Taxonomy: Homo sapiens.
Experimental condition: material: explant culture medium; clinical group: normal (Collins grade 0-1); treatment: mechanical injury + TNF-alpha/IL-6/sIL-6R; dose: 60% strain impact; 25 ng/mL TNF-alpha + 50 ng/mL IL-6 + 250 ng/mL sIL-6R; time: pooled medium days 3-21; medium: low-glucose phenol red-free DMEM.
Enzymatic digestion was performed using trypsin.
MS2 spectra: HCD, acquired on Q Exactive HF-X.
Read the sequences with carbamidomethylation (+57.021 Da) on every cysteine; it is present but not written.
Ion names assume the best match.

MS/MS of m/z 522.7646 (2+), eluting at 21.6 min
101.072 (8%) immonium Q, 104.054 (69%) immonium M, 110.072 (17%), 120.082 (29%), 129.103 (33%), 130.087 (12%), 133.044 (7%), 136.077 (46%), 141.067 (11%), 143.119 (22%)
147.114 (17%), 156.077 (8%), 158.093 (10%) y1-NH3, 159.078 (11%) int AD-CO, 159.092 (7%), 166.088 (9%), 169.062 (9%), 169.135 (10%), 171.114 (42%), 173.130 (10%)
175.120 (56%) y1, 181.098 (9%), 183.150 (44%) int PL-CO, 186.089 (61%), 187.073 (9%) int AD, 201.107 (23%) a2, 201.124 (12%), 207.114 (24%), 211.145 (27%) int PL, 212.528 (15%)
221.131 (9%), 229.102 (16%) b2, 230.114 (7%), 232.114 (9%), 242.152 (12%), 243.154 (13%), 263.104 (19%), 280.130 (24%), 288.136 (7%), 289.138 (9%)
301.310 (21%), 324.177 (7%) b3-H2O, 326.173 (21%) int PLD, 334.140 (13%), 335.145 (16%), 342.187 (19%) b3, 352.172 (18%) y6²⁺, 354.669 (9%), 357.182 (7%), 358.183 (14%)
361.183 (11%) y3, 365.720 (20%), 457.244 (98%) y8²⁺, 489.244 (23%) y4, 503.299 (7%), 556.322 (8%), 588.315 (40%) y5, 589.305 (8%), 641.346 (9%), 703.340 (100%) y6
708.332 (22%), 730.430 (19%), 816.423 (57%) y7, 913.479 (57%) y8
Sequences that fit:
- MPLDVQADR (very high)
PTMs: none
Formula: C43H73N13O15S
Intensity explained: 51%
Bond coverage: 7 of 8
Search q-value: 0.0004
Protein match: Fibronectin (FN1, P02751)
Organism: Homo sapiens
Precursor neutral mass: 1043.515 Da
Order not shown by the fragments: A7-D8